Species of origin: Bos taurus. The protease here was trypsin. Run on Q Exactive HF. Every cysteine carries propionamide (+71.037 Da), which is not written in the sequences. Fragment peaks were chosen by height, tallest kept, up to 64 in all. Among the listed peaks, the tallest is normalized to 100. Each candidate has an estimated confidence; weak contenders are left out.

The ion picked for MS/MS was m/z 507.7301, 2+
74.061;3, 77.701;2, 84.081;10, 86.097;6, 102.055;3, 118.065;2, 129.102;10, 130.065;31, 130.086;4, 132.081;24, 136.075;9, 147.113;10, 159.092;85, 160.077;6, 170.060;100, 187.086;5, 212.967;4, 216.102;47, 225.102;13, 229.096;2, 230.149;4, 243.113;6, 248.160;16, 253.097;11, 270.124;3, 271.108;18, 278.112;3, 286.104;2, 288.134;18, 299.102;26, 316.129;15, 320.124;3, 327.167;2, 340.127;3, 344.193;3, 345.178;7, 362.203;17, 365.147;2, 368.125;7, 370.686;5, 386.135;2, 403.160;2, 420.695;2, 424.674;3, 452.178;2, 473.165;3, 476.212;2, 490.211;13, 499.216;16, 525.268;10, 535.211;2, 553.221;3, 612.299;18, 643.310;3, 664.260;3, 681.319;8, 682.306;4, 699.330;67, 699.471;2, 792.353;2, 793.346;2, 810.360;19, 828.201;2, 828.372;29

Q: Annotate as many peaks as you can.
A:
147.113 y1 +K
248.160 y2 +T
362.203 y3 +N
525.268 y4 +Y
612.299 y5 +S
699.330 y6 +S
828.372 y7 +E
316.129 b2 +WE
403.160 b3 +S
129.102 y1-H2O
130.086 y1-NH3
230.149 y2-H2O
344.193 y3-H2O
345.178 y3-NH3
681.319 y6-H2O
682.306 y6-NH3
810.360 y7-H2O
288.134 a2
499.216 parent-NH3^2
278.112 internal-YN
365.147 internal-SYN
452.178 internal-SSYN
74.061 imm T
84.081 imm K-NH3
102.055 imm E
136.075 imm Y
159.092 imm W

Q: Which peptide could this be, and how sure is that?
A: WESSYNTK (prob. 0.99)